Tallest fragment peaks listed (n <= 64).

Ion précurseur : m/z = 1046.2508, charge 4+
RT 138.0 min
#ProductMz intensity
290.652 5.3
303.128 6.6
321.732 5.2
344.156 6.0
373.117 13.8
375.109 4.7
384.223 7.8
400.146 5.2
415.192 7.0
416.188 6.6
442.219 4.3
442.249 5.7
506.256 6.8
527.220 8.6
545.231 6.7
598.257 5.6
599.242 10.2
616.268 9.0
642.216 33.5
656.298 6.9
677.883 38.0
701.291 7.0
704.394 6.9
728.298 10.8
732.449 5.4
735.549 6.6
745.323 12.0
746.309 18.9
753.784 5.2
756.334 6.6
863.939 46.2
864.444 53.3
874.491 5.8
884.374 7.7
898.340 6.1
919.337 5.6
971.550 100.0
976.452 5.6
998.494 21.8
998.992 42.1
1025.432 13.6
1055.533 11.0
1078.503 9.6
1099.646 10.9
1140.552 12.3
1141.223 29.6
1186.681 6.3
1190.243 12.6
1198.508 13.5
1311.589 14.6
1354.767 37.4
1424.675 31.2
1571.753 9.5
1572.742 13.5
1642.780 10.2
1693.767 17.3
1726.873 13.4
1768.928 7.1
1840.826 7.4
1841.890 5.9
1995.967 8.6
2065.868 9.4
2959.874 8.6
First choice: SNTGGQAFPQC(cam)VFDHWQILPGDPC(cam)DPASKPGIVVTETR
Estimated probability: 0.90
Mods: carbamidomethylation on C11 and carbamidomethylation on C24
Mass error: +0.1 ppm
Cleavages seen: 14 of 37
Neutral mass: 4180.974 Da
Order not fixed by the main ion series: S1-T3, G4-Q6, P9-L19, P20-G21, P23-D25, P26-A27, G31-I32, T35-R38
Peak annotations: b3 303.128, int(TGGQ) 344.156, int(DPC(cam)) 373.117, int(PASK) 384.223, b5-NH3 400.146, y4 506.256, b6-H2O 527.220, b6 545.231, b7-H2O 598.257, b7-NH3 599.242, b7 616.268, int(PGDPC(cam)D) 642.216, y13 2+ 677.883, y6 704.394, b8-H2O 745.323, b8-NH3 746.309, y16 2+ 863.939, y16 2+ isotope 864.444, y8 874.491, y9 971.550, y19 2+ 998.494, y19 2+ isotope 998.992, y10 1099.646, y30 3+ 1140.552, y11 1186.681, y13 1354.767, y16 1726.873, y17 1841.890, y19 1995.967

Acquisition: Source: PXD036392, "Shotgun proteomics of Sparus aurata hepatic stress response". Sample: Sparus aurata. Experimental condition: material: liver; trial: net handling; time: 45 days. The protease used was trypsin. The spectra were recorded on Q Exactive.